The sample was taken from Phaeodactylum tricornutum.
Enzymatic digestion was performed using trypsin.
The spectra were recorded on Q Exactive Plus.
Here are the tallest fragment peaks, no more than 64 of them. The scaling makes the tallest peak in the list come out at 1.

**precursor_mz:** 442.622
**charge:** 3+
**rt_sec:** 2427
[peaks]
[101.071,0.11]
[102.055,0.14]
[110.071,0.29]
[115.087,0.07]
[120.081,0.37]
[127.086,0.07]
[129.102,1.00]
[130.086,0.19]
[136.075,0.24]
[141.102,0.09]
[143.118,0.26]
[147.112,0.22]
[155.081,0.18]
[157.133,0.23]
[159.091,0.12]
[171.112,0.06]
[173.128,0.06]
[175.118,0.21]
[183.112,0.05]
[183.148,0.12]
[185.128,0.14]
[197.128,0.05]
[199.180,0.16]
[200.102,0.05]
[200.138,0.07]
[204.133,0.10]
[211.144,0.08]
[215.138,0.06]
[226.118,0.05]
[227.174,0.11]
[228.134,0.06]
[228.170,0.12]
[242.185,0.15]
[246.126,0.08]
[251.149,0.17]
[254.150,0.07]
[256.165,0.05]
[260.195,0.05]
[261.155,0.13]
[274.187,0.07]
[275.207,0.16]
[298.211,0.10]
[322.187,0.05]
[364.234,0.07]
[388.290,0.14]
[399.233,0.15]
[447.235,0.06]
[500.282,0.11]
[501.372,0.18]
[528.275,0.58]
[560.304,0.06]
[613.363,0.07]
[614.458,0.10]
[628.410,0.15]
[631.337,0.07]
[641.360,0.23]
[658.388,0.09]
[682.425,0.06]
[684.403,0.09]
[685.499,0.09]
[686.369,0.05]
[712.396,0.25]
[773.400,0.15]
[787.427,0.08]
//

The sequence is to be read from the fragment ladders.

The precursor m/z of 442.622 at charge 3+ translates to a neutral mass of 1324.844 Da.

y series, read from the C-terminus, beginning at water plus a proton (19.018):
y1 147.112: +128.094 = K
y2 275.207: +128.095 = K
y3 388.290: +113.083 = L/I
y4 501.372: +113.082 = L/I
y5 614.458: +113.086 = L/I
y6 685.499: +71.041 = A
Taking the last y ion from MH+ leaves 640.35 = a gap that this step does not resolve

b ladder, starting at 1.007 for a proton, read from the N-terminus:
b(n) 399.233: +398.226 = a gap that this step does not resolve
b(n) 528.275: +129.042 = E
b(n) 641.360: +113.085 = L/I
b(n) 712.396: +71.036 = A

The steps fix <gap 398.226>ELALLLKK, where a mass stands for residues that they leave open. I and L are not distinguished.

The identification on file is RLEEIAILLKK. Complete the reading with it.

398.226 Da is RLE, whose residues add up to 398.228.
The peptide's calculated mass is 1324.844 Da.

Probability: 0.99
Fragment assignments:
E immonium: 102.055
b2-NH3^2: 127.086
y1-H2O: 129.102
y1-NH3: 130.086
y1: 147.112
y2: 275.207
internal IAI: 298.211
y3: 388.290
b3: 399.233
a4: 500.282
y4: 501.372
b4: 528.275
a5: 613.363
y5: 614.458
b5: 641.360
a6: 684.403
y6: 685.499
b6: 712.396